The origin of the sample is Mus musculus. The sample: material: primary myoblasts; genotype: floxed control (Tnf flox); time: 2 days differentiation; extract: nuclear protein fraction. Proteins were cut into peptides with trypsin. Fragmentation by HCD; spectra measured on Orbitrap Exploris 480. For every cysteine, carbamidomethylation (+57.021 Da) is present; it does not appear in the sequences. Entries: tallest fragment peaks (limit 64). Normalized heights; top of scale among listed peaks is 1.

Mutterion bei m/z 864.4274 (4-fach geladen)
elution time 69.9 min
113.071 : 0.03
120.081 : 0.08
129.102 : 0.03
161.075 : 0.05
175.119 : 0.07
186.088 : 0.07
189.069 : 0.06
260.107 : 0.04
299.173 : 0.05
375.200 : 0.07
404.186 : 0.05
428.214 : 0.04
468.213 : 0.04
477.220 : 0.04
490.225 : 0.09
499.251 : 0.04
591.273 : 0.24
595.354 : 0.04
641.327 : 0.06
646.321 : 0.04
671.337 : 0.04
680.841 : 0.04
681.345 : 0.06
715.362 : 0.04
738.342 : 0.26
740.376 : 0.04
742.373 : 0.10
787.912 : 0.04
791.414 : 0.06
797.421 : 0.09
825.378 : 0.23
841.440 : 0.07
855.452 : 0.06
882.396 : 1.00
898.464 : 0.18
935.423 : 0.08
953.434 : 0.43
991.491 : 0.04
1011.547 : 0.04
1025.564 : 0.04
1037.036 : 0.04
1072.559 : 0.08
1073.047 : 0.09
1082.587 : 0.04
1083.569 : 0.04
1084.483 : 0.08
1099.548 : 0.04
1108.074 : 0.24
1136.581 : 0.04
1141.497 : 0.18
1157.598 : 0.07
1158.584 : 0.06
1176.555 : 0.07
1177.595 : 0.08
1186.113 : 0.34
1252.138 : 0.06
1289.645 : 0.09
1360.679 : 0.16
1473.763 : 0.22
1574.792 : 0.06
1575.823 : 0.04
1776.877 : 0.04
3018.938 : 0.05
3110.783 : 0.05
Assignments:
y8 882.396
y9 953.434
b24²⁺ 1186.113
y6 738.342
b22²⁺ 1108.074
y5 591.273
y7 825.378
b14 1473.763
y11 1141.497
b13 1360.679
b12 1289.645
y4 490.225
y10 1084.483
b21²⁺ 1072.559
b24-NH3²⁺ 1177.595
y9-H2O 935.423
Imm-F 120.081
y3 375.200
b2 186.088
b11 1176.555
y1 175.119
b23²⁺ 1157.598
int(GM) 189.069
b15 1574.792
b13²⁺ isotope 681.345
y7-H2O²⁺ 404.186
b3 299.173
int(GM-CO) 161.075
b5 499.251
b17 1776.877
int(GMA) 260.107
b21³⁺ 715.362
y9-H2O²⁺ 468.213
b6 646.321
b13²⁺ 680.841
b15²⁺ 787.912
b4 428.214
b20²⁺ 1037.036
y9²⁺ 477.220
b22-NH3²⁺ 1099.548
Best candidate: ANLEAFTADKDIAITSDKPAAAVGMAGSFTDAER (prob. 0.99)
Elemental formula: C148H236N40O53S | Precursor error: +2.4 ppm | Share of listed intensity explained: 78% | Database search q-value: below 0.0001 | Source protein: Kinesin-1 heavy chain (Kif5b, Q61768) | Residues the ladder does not order: A1-N2, T7-D11, S16-D17, K18-A20, A32-E33